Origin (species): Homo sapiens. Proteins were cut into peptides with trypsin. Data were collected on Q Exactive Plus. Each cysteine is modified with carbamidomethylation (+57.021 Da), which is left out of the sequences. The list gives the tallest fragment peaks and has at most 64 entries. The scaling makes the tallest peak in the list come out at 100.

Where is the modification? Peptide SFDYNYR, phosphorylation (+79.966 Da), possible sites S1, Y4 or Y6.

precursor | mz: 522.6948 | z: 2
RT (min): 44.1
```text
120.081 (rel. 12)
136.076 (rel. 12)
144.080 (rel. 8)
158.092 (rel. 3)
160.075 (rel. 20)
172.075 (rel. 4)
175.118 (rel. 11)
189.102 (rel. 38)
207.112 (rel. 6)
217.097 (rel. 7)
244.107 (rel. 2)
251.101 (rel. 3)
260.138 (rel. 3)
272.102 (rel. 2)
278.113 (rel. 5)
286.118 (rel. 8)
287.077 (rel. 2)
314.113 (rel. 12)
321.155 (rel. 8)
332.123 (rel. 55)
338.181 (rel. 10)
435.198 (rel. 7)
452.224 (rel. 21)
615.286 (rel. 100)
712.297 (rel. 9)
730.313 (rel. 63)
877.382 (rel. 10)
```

The residue carrying it is S1: S[Phospho]FDYNYR. Fits S1, not Y4: y4 at 615.286, y5 at 730.313 and y6 at 877.382. Localization to S1 is in line with y3 at 452.224, y4 at 615.286 and y5 at 730.313; localization to Y6 is not.

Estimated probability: 0.99
Fragment matches: 120.081 imm F, 136.076 imm Y, 158.092 y1-17, 175.118 y1, 217.097 b2-98, 278.113 internal YN, 287.077 a2, 321.155 y2-17, 332.123 b3-98, 338.181 y2, 435.198 y3-17, 452.224 y3, 615.286 y4, 712.297 y5-18, 730.313 y5, 877.382 y6